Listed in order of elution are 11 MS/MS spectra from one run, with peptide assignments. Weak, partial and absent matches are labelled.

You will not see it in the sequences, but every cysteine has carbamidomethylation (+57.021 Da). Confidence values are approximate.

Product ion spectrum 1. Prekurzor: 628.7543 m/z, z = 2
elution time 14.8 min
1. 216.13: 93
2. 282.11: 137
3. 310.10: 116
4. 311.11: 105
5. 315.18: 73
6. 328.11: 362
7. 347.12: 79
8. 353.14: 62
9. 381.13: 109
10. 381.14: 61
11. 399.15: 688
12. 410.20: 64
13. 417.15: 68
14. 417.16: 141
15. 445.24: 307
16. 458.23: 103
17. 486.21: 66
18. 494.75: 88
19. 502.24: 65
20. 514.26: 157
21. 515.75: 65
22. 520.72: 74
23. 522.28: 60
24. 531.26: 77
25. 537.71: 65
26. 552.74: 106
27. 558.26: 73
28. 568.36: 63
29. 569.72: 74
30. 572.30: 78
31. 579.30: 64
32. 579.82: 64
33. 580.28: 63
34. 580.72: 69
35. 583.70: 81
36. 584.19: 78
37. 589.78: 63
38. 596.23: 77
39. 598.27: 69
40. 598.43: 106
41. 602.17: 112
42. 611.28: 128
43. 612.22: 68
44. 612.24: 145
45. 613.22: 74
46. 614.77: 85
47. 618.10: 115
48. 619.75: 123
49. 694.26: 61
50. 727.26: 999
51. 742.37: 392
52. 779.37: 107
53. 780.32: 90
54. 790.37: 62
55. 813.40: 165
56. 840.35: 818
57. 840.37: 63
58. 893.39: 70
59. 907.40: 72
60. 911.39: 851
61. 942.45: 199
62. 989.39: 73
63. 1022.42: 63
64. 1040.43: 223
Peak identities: 445.24 y4 | 612.24 y5 | 727.26 y6 | 840.35 y7 | 911.39 y8 | 1040.43 y9 | 520.72 y9^2+ | 417.16 b4 | 216.13 y2-18 | 514.26 y5-98 | 742.37 y7-98 | 813.40 y8-98 | 942.45 y9-98 | 1022.42 y9-18 | 328.11 b3-18 | 399.15 b4-18 | 619.75 p-18^2+
Call: ESEALDS(+79.97)PNSK
Estimated confidence: confident
Measured neutral mass: 1255.494 Da

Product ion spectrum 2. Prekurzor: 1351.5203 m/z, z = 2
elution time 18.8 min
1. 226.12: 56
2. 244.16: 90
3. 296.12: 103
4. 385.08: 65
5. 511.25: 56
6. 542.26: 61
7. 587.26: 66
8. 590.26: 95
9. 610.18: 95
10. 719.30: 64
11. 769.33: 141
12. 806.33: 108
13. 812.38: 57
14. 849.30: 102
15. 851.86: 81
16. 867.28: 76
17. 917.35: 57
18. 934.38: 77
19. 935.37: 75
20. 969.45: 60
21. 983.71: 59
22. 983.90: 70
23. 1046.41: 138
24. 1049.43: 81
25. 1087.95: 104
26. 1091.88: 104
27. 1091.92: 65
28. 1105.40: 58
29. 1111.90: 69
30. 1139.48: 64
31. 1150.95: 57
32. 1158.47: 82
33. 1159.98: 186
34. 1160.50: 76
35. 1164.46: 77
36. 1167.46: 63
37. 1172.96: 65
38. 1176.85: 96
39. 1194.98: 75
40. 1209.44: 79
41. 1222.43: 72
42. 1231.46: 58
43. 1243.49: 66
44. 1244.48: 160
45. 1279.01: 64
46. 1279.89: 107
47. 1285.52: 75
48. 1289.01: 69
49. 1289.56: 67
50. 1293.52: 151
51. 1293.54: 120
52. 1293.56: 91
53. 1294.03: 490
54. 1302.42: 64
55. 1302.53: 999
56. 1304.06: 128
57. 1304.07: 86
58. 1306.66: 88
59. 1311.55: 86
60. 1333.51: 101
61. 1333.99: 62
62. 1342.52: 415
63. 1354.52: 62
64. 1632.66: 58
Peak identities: 244.16 y2 | 590.26 y5 | 719.30 y6 | 806.33 y7 | 935.37 y8 | 1289.56 y11 | 1159.98 y20^2+ | 1243.49 y21^2+ | 610.18 b5 | 917.35 y8-18 | 769.33 b7-98 | 849.30 b7-18 | 1302.53 p-98^2+ | 1342.52 p-18^2+
Call: ESS(+79.97)PEKEAEEGCPEKESEEGCPK
Estimated confidence: leaning
Competing matches: ES(+79.97)SPEKEAEEGCPEKESEEGCPK [doubtful]
Localization is not certain.
Measured neutral mass: 2701.026 Da

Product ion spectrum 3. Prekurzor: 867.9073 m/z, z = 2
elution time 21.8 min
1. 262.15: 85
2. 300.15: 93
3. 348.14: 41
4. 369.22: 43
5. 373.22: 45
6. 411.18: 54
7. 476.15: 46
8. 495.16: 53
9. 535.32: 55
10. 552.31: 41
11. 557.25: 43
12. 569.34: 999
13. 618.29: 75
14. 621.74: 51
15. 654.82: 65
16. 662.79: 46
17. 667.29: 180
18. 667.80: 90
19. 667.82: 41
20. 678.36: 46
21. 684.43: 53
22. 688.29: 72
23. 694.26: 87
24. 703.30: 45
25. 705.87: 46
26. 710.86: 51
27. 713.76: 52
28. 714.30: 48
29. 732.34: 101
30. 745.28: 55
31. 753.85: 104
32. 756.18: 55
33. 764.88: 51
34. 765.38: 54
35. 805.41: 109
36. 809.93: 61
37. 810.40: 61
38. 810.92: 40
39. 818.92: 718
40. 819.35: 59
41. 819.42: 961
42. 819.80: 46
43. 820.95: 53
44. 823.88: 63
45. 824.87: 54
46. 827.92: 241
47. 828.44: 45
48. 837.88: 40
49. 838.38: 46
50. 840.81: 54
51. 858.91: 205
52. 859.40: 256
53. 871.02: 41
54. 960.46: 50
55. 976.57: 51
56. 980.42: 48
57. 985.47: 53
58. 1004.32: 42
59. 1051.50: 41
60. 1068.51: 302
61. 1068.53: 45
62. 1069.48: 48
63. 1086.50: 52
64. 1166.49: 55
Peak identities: 262.15 y2 | 569.34 y5 | 618.29 y12^2+ | 753.85 y15^2+ | 300.15 b3 | 557.25 b6 | 985.47 b11 | 1166.49 b12 | 552.31 y5-17 | 732.34 y6-18 | 960.46 y8-17 | 411.18 b4-18 | 1068.51 b12-98 | 818.92 p-98^2+ | 858.91 p-18^2+ | 859.40 p-17^2+ | 819.42 p-98^2+ iso1
Call: VEAEAGGSGART(+79.97)PPLSR
Estimated confidence: fairly confident
Measured neutral mass: 1733.800 Da

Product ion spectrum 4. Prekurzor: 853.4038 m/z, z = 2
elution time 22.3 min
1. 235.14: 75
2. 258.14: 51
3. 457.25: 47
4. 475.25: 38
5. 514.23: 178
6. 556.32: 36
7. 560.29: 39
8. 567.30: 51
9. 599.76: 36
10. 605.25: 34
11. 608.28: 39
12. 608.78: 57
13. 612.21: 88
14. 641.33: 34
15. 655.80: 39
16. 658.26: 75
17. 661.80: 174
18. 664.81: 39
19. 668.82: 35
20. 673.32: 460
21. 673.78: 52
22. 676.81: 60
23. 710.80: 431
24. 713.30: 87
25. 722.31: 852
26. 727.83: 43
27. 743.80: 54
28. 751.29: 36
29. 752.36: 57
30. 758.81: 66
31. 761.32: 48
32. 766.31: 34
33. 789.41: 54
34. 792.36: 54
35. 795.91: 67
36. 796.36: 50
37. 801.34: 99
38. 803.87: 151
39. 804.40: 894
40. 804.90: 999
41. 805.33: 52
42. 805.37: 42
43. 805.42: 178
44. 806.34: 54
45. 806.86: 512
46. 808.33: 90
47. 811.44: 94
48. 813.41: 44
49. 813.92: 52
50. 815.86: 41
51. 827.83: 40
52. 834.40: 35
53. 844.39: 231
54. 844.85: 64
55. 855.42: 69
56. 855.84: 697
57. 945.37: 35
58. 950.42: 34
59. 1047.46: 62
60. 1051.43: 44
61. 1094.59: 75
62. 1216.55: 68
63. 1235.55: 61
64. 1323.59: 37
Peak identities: 457.25 y4 | 556.32 y5 | 811.44 y8 | 1094.59 y11 | 612.21 b5 | 808.33 b7 | 514.23 b5-98 | 844.39 p-18^2+
Call: RNSSS(+79.97)PVSPASVPGQR
Estimated confidence: leaning
Competing matches: RNSS(+79.97)SPVSPASVPGQR [doubtful]; RNS(+79.97)SSPVSPASVPGQR [doubtful]
Localization is not certain.
Measured neutral mass: 1704.793 Da

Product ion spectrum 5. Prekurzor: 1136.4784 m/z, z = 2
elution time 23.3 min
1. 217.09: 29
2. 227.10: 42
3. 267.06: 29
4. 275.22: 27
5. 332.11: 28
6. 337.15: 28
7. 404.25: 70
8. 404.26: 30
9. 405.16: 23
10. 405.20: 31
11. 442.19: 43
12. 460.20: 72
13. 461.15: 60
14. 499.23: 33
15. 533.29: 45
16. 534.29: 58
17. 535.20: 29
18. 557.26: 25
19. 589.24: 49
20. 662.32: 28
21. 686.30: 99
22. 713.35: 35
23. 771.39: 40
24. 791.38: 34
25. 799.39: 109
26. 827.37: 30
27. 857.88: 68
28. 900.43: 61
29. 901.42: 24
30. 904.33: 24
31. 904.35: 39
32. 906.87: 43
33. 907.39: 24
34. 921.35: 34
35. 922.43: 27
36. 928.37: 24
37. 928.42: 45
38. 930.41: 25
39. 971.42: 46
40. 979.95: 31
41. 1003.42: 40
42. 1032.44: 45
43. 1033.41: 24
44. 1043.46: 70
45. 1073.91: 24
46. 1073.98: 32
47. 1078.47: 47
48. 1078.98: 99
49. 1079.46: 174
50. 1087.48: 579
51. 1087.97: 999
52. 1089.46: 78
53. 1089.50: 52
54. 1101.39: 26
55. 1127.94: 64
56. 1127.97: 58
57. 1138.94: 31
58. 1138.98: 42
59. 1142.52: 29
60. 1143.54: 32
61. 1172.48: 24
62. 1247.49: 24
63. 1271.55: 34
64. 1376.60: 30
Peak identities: 405.20 y3 | 1101.39 y9 | 906.87 y15^2+ | 460.20 b4 | 904.35 y8-98 | 1003.42 y9-98 | 857.88 y15-98^2+ | 442.19 b4-18 | 1087.48 p-98^2+ | 1127.94 p-17^2+
Call: ESKDKPEIEDVGS(+79.97)DEEEEK
Estimated confidence: fairly confident
Measured neutral mass: 2270.942 Da

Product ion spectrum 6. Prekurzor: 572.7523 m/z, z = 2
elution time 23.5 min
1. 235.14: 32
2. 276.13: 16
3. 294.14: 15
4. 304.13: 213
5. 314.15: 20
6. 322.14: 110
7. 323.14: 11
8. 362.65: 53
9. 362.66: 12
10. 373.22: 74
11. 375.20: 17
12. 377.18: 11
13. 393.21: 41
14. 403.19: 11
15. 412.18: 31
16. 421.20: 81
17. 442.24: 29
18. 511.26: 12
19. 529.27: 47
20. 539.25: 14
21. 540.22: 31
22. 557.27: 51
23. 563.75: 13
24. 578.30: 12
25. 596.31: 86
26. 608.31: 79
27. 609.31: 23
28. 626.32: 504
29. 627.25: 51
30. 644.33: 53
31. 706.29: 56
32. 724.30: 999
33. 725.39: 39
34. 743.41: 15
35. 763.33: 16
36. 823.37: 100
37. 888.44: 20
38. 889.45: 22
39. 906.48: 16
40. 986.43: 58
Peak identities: 373.22 y3 | 540.22 y4 | 627.25 y5 | 724.30 y6 | 362.65 y6^2+ | 823.37 y7 | 412.18 y7^2+ | 986.43 y8 | 322.14 b3 | 421.20 b4 | 442.24 y4-98 | 529.27 y5-98 | 626.32 y6-98 | 706.29 y6-18 | 725.39 y7-98 | 304.13 b3-18 | 403.19 b4-18 | 294.14 a3 | 563.75 p-18^2+
Call: GTYVPSS(+79.97)PTR
Estimated confidence: confident
Measured neutral mass: 1143.490 Da

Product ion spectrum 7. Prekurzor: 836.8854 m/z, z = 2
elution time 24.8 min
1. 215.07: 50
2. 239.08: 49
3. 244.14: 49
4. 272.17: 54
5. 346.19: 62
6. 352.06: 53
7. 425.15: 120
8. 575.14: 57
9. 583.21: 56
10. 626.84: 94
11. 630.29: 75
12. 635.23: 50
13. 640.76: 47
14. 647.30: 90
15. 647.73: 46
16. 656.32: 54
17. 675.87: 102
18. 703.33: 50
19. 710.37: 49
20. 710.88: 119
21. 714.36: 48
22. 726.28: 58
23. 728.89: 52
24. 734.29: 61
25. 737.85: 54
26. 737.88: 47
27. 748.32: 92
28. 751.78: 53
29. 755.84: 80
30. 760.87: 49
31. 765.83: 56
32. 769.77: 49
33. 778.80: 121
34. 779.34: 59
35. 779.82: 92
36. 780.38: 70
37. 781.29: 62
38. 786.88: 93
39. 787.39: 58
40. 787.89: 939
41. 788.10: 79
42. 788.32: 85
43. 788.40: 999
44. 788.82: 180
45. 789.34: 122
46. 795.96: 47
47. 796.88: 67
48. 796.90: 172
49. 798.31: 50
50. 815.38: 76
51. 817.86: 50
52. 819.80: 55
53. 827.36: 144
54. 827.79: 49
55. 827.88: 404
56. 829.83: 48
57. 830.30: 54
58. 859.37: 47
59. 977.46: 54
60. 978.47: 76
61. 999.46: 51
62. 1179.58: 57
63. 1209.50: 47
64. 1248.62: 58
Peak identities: 346.19 y3 | 647.30 y6 | 977.46 y10 | 1248.62 y13 | 425.15 b3 | 583.21 b5 | 630.29 y6-17 | 859.37 y9-17 | 779.34 b7-18 | 787.89 p-98^2+ | 827.88 p-18^2+ | 788.40 p-98^2+ iso1
Call: S(+79.97)RTASLTSAASVDGNR
Estimated confidence: tentative
Competing matches: SRT(+79.97)ASLTSAASVDGNR [doubtful]
Localization is not certain.
Measured neutral mass: 1671.756 Da

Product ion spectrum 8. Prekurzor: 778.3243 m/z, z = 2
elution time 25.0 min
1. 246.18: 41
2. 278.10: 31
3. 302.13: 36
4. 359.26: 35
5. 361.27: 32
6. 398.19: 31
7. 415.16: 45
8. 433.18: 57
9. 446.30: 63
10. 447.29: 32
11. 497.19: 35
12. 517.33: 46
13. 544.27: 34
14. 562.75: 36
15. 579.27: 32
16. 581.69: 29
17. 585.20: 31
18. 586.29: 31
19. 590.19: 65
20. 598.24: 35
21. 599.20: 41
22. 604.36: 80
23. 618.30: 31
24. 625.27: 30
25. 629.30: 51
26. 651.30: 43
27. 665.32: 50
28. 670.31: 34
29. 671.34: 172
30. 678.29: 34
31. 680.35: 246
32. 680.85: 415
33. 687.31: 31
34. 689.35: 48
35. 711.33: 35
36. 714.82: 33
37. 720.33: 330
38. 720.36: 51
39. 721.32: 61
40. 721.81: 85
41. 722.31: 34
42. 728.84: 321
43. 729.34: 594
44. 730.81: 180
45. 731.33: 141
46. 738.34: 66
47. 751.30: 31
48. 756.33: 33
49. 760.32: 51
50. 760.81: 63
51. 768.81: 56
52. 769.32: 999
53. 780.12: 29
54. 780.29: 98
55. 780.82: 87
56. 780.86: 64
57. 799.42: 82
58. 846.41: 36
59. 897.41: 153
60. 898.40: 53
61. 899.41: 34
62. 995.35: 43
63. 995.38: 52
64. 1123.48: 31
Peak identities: 246.18 y2 | 359.26 y3 | 446.30 y4 | 517.33 y5 | 604.36 y6 | 995.38 y9 | 1123.48 y10 | 678.29 y12^2+ | 302.13 b3 | 433.18 b4 | 618.30 b6 | 599.20 b11^2+ | 897.41 y9-98 | 629.30 y12-98^2+ | 415.16 b4-18 | 687.31 b7-98 | 590.19 b11-18^2+ | 729.34 p-98^2+ | 769.32 p-18^2+
Call: EATMKGS(+79.97)S(+79.97)SASIVK
Estimated confidence: fairly confident
Competing matches: EATMKGS(+79.97)SS(+79.97)ASIVK [doubtful]; EATMKGSS(+79.97)S(+79.97)ASIVK [doubtful]
Localization is not certain.
Measured neutral mass: 1554.634 Da

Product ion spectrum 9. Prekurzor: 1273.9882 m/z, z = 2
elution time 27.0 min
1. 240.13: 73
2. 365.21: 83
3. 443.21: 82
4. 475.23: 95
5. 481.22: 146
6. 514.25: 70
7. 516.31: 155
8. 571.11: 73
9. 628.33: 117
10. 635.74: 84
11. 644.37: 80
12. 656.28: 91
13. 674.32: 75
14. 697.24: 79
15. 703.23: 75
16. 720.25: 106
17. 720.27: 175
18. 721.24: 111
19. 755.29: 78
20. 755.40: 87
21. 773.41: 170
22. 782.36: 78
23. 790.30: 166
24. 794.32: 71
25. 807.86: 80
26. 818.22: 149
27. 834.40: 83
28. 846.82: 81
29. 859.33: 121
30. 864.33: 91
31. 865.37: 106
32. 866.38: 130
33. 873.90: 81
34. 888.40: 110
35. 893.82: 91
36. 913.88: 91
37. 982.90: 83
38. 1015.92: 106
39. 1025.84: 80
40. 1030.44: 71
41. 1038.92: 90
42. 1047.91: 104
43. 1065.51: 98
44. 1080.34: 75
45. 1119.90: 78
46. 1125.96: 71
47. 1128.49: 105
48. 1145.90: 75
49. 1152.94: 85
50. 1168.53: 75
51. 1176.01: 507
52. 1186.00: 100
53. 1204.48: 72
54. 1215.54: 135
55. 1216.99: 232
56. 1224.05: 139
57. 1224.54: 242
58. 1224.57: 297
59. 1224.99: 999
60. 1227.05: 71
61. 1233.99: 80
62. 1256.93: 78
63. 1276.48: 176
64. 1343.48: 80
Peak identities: 516.31 y4 | 644.37 y5 | 773.41 y6 | 1065.51 y8 | 865.37 y13^2+ | 818.22 b6 | 1080.34 b16^2+ | 755.40 y6-18 | 873.90 y14-98^2+ | 913.88 y14-18^2+ | 1119.90 y17-17^2+ | 720.25 b6-98 | 1224.99 p-98^2+
Call: YQEDS(+79.97)DPERS(+79.97)DYEEQQLQK
Estimated confidence: leaning
Competing matches: Y(+79.97)QEDSDPERS(+79.97)DYEEQQLQK [doubtful]
Localization is not certain.
Measured neutral mass: 2545.962 Da

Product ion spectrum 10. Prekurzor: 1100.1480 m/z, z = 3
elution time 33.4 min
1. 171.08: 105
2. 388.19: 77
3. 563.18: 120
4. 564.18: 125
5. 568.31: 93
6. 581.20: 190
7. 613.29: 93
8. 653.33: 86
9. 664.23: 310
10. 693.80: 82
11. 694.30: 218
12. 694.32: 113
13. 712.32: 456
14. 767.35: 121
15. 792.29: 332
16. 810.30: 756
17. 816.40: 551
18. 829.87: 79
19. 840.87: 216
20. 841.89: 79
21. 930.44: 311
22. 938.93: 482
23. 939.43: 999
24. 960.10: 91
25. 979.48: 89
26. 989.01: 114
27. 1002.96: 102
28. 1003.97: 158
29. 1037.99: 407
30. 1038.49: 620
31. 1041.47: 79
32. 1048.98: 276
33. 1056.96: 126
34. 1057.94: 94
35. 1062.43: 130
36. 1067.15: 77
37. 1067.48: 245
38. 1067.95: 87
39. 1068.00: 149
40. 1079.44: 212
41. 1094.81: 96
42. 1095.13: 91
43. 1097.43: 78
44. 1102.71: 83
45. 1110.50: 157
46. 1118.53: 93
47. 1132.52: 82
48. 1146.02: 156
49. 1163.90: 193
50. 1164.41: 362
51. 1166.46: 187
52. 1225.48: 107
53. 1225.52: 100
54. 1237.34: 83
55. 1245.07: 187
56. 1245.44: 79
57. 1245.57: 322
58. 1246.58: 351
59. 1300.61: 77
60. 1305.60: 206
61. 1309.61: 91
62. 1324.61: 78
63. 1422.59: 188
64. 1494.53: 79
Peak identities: 816.40 y7 | 930.44 y8 | 1118.53 y10 | 767.35 y15^2+ | 840.87 y16^2+ | 938.93 y18^2+ | 1002.96 y20^2+ | 1038.49 y21^2+ | 1110.50 y23^2+ | 1146.02 y24^2+ | 1245.07 y26^2+ | 581.20 b5 | 810.30 b7 | 1079.44 b10 | 1166.46 b11 | 1422.59 b15 | 1300.61 y27-17^2+ | 563.18 b5-18 | 664.23 b6-18 | 712.32 b7-98 | 792.29 b7-18 | 1324.61 b15-98 | 1067.48 p-98^3+ | 939.43 y18^2+ iso1 | 1245.57 y26^2+ iso1
Call: NTS(+79.97)PTTQPTASGAGAPVM(+15.99)TGAGESTNPENSELK
Estimated confidence: leaning
Competing matches: NT(+79.97)SPTTQPTASGAGAPVM(+15.99)TGAGESTNPENSELK [doubtful]
Localization is not certain.
Measured neutral mass: 3297.422 Da

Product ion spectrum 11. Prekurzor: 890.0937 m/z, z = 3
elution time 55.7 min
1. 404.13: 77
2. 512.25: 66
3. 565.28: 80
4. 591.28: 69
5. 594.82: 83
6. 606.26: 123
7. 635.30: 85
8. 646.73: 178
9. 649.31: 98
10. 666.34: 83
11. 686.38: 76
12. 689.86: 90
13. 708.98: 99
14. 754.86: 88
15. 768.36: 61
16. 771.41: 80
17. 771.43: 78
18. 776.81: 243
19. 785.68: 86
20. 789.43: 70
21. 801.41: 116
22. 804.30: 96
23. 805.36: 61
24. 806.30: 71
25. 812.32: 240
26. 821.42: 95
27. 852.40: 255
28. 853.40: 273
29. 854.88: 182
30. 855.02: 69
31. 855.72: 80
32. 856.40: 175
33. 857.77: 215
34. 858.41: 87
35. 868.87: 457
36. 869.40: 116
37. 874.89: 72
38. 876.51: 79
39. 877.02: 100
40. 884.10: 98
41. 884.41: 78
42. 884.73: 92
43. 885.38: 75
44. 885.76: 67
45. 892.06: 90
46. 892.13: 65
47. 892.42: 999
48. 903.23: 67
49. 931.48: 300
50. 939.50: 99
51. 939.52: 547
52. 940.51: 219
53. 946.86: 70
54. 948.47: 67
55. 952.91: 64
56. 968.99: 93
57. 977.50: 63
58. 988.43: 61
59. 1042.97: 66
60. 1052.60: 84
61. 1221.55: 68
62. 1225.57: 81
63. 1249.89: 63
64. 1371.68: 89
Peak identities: 931.48 y9 | 649.31 y12^2+ | 852.40 y23^3+ | 686.38 b6 | 801.41 b7 | 1371.68 b12 | 869.40 b15^2+ | 884.10 p-18^3+ | 884.41 p-17^3+
Call: IPLFNTDVDNLEGKT(+79.97)PPVFASEGK
Estimated confidence: tentative
Measured neutral mass: 2667.259 Da

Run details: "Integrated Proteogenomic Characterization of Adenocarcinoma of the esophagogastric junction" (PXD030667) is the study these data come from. organism=Homo sapiens. The peptides come from proteins digested with trypsin. Acquisition was done on autoflex.